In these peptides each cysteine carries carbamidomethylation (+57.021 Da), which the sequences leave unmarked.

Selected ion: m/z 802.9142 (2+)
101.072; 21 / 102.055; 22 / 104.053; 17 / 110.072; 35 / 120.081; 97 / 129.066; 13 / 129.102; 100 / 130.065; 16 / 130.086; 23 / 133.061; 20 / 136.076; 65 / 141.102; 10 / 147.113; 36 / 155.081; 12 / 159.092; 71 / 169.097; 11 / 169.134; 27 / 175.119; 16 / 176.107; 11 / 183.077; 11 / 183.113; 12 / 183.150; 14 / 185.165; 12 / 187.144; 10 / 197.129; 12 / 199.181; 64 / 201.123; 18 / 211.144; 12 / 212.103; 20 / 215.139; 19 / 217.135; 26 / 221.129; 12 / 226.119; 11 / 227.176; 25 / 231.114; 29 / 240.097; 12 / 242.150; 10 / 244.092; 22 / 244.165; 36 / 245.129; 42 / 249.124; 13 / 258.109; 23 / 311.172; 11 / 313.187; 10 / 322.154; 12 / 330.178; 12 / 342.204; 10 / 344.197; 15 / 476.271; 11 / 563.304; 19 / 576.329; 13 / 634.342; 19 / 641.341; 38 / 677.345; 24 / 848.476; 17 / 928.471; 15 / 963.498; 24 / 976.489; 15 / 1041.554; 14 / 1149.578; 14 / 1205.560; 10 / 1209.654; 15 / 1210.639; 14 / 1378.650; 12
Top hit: LLDNWDTLASTLS[+27.9949]K
Posterior probability: 65%
Alternative assignments: LLDNWDTLAST[+27.9949]LSK (prob. 20%)
From protein: Apolipoprotein A-I (APOA1, P15497)
Taxon: Bos taurus
What each peak is under the best match:
ion	m/z
y1-H2O+	129.10
y1-NH3+	130.09
y1+	147.11
immonium W	159.09
a2+	199.18
b2+	227.18
b3+	342.20
y4+	476.27
y5+	563.30
y6+	634.34
y8+	848.48
y9+	963.50
y10+	1149.58
y12+	1378.65

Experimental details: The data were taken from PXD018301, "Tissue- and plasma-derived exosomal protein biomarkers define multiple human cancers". Organisms in this study: Homo sapiens and Mus musculus. Recorded for this sample: strain: Pan02 (pancreatic cancer cell line); material: exosomes from cell culture supernatant; extract: sequential ultracentrifugation, tryptic digest. Protein digestion was performed with trypsin. How were the ions fragmented? By HCD.